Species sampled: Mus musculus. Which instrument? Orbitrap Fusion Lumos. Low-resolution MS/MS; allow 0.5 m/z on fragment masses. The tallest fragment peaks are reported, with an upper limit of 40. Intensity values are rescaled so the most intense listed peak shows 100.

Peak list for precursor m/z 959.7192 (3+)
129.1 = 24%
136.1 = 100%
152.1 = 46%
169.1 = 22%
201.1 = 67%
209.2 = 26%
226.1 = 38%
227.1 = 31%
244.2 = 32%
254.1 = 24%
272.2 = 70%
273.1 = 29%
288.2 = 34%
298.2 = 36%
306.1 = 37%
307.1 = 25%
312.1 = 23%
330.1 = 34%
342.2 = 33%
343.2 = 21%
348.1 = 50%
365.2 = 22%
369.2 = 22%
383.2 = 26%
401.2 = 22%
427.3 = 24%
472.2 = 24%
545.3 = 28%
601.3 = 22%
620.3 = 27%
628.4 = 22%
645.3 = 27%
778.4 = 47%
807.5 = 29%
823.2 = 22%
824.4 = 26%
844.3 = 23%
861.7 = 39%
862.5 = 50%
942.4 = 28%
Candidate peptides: unknown